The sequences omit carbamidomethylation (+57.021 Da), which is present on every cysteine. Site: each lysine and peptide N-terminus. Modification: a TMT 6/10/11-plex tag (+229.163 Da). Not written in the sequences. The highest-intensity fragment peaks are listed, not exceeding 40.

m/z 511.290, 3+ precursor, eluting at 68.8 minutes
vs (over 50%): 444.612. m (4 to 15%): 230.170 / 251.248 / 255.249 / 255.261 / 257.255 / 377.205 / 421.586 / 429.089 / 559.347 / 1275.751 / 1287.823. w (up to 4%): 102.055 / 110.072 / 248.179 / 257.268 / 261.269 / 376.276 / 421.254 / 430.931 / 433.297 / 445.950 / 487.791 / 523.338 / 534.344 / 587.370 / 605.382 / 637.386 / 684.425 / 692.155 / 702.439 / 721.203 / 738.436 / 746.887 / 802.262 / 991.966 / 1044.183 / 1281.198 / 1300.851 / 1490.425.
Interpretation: M(ox)PINEPATGK
Confidence in the match: fairly high, 90%
Lower-ranked matches: none in contention
Formula: C61[13C]8H116N14[15N]2O20S | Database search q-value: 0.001
Assignments:
102.055  imm(E)
230.170  intact tag
376.276  y1
377.205  b1
433.297  y2
534.344  y3
559.347  a3
587.370  y4-18
605.382  y4
637.386  b4-64
684.425  y5-18
702.439  y5

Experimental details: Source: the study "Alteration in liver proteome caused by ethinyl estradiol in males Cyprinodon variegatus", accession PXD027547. Taxon: Cyprinodon variegatus. Recorded for this sample: run type: fraction series; material: liver; sex: male; TMT mix: 5 ethinyl estradiol 100 ng/L pools and 5 solvent control (DMSO) pools; time: 7 days exposure. Enzymatic digestion was performed using trypsin. Instrument for these spectra: LTQ Orbitrap Elite.